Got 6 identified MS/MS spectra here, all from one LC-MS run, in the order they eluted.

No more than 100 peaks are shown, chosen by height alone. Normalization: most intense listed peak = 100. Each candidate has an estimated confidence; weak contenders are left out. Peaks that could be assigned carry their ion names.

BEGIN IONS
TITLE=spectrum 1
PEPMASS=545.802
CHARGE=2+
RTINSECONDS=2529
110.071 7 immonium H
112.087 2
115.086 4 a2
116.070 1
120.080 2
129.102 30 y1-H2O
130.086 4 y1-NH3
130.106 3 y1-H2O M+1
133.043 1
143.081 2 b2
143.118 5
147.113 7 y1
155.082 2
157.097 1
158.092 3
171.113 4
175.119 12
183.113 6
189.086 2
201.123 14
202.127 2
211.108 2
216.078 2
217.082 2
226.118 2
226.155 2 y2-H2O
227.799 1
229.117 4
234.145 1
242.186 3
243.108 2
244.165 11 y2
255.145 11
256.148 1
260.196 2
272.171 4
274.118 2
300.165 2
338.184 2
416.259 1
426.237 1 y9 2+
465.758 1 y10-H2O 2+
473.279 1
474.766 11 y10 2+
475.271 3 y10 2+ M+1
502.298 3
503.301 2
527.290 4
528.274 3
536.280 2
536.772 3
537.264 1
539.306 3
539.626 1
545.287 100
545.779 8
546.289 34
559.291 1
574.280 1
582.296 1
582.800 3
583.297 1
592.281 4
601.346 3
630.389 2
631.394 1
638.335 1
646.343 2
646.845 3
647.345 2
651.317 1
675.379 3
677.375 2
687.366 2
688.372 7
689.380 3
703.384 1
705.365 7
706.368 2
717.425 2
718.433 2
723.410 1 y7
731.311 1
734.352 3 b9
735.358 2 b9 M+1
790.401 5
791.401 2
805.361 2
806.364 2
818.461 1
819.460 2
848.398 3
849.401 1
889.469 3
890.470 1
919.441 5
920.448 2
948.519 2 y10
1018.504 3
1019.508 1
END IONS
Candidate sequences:
1) AAPGAHTGAIPK (99%)
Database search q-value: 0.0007
Organism: Mus musculus
Order taken from the database: G4-A5, H6-A9

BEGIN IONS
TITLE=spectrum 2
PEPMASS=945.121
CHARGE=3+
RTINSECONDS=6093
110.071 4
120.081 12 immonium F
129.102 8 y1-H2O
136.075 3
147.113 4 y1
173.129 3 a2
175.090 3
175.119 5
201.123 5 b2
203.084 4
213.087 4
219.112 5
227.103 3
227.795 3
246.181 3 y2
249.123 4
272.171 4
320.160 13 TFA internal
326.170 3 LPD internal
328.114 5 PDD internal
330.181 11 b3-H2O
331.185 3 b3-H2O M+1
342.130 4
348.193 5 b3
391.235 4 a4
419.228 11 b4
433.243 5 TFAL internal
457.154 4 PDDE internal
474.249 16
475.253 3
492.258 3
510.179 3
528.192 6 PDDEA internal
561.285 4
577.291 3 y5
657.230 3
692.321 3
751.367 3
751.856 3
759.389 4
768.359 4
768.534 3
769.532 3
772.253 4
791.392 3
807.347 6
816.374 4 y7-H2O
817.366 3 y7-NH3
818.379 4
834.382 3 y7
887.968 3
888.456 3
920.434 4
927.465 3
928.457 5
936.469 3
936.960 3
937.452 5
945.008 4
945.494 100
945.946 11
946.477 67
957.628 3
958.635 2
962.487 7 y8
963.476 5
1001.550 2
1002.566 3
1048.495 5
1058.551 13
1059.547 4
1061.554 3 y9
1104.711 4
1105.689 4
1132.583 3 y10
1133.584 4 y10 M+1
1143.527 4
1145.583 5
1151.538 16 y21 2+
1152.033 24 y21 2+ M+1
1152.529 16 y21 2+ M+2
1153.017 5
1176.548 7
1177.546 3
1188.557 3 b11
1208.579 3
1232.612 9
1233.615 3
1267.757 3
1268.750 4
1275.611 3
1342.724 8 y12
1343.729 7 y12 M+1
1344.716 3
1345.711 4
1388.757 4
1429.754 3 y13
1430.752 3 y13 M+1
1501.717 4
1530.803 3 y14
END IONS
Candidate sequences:
1) VTFALPDDEAEDTSPLAVKQESDEVK (99%)
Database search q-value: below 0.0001
Organism: Mus musculus
Order taken from the database: V1-T2, P6-E11, P15-L16, Q20-E21, S22-E24
Likely co-fragmented peptide: AMADPEVQQIMSDPAMR, 2+, precursor 945.43. Ions: y1 175.119, b2 203.084, y4 474.249, y7 807.347, y8 920.434, y9 1048.495, y10 1176.548, y13 1501.717

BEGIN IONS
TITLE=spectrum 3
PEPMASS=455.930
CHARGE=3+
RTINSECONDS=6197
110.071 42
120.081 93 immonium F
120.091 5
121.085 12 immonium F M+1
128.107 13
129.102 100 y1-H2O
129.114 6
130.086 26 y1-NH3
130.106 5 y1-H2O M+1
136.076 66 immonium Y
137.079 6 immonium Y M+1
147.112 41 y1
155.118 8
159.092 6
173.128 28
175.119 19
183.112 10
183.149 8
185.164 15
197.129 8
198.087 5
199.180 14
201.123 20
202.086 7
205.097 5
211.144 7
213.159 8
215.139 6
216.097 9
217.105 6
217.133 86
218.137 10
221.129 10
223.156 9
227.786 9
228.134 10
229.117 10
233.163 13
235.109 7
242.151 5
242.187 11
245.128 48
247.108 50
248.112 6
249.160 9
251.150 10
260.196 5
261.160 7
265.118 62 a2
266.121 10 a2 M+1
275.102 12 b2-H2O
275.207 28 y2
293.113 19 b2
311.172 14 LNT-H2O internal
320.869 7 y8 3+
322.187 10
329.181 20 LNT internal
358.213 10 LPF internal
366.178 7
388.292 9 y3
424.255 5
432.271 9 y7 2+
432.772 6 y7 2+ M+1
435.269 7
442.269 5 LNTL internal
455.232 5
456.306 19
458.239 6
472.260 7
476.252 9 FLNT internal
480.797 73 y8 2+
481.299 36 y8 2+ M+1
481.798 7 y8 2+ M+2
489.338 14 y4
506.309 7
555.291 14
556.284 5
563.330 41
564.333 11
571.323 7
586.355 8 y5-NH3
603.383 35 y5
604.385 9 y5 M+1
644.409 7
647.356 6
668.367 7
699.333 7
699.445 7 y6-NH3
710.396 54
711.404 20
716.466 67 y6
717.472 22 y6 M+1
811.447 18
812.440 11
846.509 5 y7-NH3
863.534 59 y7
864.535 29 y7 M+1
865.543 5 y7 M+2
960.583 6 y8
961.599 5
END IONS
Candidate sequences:
1) EYLPFLNTLKK (99%)
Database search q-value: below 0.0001
Organism: Mus musculus
Order taken from the database: E1-Y2

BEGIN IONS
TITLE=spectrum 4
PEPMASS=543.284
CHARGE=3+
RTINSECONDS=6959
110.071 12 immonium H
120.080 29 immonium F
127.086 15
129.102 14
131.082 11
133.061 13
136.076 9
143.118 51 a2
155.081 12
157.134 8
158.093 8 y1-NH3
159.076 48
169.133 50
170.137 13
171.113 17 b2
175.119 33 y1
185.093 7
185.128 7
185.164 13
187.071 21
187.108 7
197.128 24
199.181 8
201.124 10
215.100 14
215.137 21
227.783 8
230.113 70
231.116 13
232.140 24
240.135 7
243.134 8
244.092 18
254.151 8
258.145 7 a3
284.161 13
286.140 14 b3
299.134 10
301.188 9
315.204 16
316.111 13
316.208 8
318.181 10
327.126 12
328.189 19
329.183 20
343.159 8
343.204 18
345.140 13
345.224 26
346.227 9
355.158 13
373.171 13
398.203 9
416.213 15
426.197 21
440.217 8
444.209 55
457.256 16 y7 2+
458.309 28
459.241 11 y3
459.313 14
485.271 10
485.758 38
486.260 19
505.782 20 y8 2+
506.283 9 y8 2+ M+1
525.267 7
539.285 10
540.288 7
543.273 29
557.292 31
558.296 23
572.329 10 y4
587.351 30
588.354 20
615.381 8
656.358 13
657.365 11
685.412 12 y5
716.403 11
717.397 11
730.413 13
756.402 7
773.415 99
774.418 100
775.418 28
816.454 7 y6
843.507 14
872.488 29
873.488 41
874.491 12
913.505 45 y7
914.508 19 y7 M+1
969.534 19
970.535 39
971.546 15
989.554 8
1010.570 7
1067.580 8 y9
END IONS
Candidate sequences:
1) GIDQFGPPMIIHFR (99%)
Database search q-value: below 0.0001
Organism: Mus musculus
Order taken from the database: G1-I2, Q4-F5, H12-F13
Likely co-fragmented peptide: TGAIVDVPVGEELLGR, 3+, precursor 542.30. Ions: b2 159.076, b3 230.113, y2 232.140, y3 345.224, y4 458.309, b6 557.292, y5 587.351, b7 656.358, y7 773.415, y8 872.488, y9 969.534

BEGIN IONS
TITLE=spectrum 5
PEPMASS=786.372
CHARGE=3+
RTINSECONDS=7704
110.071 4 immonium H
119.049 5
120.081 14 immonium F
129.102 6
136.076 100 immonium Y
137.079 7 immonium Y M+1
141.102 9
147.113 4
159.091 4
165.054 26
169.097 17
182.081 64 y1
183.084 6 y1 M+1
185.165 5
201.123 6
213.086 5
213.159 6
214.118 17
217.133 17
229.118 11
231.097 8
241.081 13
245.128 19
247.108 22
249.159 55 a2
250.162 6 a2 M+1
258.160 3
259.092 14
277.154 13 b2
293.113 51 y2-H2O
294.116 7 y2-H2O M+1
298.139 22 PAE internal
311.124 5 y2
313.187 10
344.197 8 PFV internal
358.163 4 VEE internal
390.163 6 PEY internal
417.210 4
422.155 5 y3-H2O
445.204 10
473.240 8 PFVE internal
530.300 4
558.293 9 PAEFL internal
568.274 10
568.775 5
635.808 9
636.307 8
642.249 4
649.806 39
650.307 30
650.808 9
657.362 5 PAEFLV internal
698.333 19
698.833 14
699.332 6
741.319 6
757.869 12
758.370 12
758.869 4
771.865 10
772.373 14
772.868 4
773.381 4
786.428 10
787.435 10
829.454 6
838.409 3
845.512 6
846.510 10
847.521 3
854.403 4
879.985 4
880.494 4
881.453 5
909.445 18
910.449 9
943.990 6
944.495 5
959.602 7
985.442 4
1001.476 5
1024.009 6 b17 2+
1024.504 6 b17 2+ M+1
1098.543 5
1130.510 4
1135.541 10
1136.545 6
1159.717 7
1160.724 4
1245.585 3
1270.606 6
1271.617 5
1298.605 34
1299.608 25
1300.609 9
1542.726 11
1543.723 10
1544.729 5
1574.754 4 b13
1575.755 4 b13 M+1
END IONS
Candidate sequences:
1) YLPAEFLVDHPEYPFVEEY (90%)
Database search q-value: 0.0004
Organism: Mus musculus
Order taken from the database: Y1-L2, P3-Y13, P14-E17

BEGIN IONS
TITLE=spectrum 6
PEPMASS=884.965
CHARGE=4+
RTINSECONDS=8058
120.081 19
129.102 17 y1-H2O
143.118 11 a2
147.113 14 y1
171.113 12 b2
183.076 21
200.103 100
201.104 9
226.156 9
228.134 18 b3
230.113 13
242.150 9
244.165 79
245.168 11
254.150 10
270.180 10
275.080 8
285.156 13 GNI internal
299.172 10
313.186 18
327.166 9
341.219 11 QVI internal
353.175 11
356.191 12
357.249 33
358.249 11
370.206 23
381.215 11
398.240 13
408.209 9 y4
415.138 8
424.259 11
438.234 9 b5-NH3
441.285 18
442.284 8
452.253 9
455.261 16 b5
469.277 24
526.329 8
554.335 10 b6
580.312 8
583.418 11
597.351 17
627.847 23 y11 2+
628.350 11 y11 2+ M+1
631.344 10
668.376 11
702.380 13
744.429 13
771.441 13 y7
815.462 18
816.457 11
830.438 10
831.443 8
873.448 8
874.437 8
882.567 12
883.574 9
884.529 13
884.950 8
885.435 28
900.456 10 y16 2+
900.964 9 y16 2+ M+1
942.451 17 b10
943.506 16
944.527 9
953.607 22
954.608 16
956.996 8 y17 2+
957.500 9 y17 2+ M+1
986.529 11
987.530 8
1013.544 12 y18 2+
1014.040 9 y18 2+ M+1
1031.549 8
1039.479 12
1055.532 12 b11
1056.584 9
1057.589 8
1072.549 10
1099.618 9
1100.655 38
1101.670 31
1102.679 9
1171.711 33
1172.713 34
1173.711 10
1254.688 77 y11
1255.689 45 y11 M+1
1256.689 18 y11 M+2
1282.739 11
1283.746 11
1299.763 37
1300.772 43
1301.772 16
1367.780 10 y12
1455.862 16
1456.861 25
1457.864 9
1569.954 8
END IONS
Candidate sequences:
1) AVGNIVTGDDIQTQVILNC[Carbamidomethyl]SALPC[Carbamidomethyl]LLHLLSSSK (98%)
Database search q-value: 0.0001
Organism: Mus musculus
Order taken from the database: A1-V2, N4-I5, T7-D10, Q12-V15, N18-A21, P23-L26, H27-L29

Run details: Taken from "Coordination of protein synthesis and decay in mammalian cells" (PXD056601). Material from Mus musculus was analysed. The study asks how changes in global protein synthesis rates alter protein degradation and dilution rates in mammalian cells. It combines live-cell imaging and modelling with label-free proteomics of mouse fibroblasts (NIH/3T3) and mouse embryonic stem cells (CGR8) treated with cycloheximide or DMSO vehicle. Enzyme: trypsin. Measured on Orbitrap Exploris 480 (HCD).